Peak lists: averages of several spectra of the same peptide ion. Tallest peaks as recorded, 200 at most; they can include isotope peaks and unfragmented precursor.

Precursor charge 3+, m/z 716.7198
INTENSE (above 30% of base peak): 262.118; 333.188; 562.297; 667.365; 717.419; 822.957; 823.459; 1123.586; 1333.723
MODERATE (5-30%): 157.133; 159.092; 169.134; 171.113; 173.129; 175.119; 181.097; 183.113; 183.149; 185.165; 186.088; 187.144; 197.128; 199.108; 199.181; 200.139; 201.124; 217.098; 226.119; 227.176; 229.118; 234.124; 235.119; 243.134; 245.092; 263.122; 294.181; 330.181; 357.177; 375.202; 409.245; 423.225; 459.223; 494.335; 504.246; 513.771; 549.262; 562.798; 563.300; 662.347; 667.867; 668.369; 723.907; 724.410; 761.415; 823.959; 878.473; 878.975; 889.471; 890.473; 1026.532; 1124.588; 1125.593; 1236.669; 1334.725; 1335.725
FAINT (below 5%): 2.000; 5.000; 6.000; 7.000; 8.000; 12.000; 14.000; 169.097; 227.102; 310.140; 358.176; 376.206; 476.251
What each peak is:
mz,ion
262.118,b2
1123.586,y10
1333.723,y12
562.297,y10++
333.188,y3
822.957,y15++
823.459,y15++ M+1
667.365,y12++
1124.588,y10 M+1
1334.725,y12 M+1
375.202,b3
181.097,int. PT-H2O
667.867,y12++ M+1
562.798,y10++ M+1
889.471,y8
175.119,y1
199.108,int. PT
245.092,b2-NH3
243.134,int. LE
823.959,y15++ M+2
235.119,int. PH
263.122,b2 M+1
761.415,y7
1125.593,y10 M+2
723.907,y13++
668.369,y12++ M+2
171.113,int. PT-CO
1335.725,y12 M+2
234.124,a2
662.347,y6
724.410,y13++ M+1
513.771,y9++
890.473,y8 M+1
563.300,y10++ M+2
357.177,int. NLE
1026.532,y9
409.245,int. PTLP
878.473,y16-H2O++
504.246,b4
1236.669,y11
549.262,y5
878.975,y16-H2O++ M+1
227.102,int. EP
376.206,b3 M+1
476.251,a4
Interpretation: FNLEPTLPLPHQVITDGTR [very high]
Bond coverage: 14 of 18
Taxon: Escherichia coli
Order not shown by the fragments: F1-N2, P5-T6, T15-D16, G17-T18

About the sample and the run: The sample was taken from Escherichia coli. Fragmentation technique: HCD.